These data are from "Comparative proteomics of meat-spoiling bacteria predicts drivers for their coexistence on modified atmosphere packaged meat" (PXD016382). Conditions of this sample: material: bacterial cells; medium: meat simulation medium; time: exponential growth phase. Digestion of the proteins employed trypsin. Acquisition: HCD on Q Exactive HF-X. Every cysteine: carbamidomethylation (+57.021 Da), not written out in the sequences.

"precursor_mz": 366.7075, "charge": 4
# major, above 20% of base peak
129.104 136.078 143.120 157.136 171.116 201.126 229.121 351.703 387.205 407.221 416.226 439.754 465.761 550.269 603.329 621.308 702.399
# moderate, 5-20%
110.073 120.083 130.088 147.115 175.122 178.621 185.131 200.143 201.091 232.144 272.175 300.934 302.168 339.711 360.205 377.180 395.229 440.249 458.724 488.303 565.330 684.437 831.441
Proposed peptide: AKSPDSGHPVELVK (90%)
Modifications: none
Chemical formula: C64H106N18O21
Calculated mass: 1462.7780 Da
Precursor error: +15.6 ppm
Cleavages seen: 5 of 13
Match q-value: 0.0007
Protein's organism: Brochothrix thermosphacta
Residues the ladder does not order: A1-K2, S3-S6, G7-H8, P9-V10, E11-V13
What each peak is: immonium H (110.07) | y(1)-H2O (129.10) | y(1)-NH3 (130.09) | y(1) (147.12) | b(2) (200.14) | y(8)^2+ (439.75) | y(4) (488.30) | y(6) (684.44)
Another precursor seems to contribute: GLVEVDKQGR, charge 3, m/z 367.55; its peaks: b(2) (171.12) | y(1) (175.12) | y(2) (232.14) | y(3) (360.21) | y(5) (603.33) | y(6) (702.40) | y(7) (831.44)